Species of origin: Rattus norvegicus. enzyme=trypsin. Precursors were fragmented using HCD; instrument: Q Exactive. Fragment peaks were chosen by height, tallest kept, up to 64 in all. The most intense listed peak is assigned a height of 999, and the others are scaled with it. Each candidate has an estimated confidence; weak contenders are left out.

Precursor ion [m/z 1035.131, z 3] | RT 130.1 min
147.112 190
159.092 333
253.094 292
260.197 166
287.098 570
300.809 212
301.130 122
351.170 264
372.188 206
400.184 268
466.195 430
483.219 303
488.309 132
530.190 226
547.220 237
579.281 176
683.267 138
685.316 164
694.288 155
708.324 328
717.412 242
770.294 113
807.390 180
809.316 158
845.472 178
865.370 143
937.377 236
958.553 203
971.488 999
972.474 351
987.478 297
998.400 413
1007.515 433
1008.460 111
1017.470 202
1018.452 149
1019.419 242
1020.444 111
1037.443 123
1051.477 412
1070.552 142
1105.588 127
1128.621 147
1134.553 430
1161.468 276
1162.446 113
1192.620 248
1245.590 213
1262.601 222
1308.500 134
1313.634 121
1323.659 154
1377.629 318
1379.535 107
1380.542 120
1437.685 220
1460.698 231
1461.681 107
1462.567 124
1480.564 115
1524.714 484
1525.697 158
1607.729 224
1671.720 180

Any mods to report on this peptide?
Yes, the peptide carries oxidation on M11 and oxidation on M18.

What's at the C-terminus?
Lysine (K)

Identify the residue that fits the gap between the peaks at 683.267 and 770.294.
The interval measures 87.027 and matches serine (S), residue mass 87.032.

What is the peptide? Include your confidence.
DHSVDESLDYM[Oxidation]ATWNMSM[Oxidation]LQTQDIIK (secure, 99%)

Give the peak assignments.
y1+: 147.112
y2+: 260.197
y4+: 488.309
y6+: 717.412
y7+: 845.472
y8+: 958.553
y9+: 1105.588
y10+: 1192.620
y11+: 1323.659
y12+: 1437.685
b2+: 253.094
b6+: 683.267
b7+: 770.294
b9+: 998.400
b10+: 1161.468
b11+: 1308.500
b12+: 1379.535
y10-CH4SO+: 1128.621
b8-H2O+: 865.370
b13-H2O+: 1462.567
immonium W: 159.092
b12+ isotope: 1380.542

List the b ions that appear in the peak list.
b2, b6, b7, b9, b10, b11 and b12.

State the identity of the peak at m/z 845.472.
Identity of m/z 845.472: y7+ - the last 7 residues (QTQDIIK), charge 1+.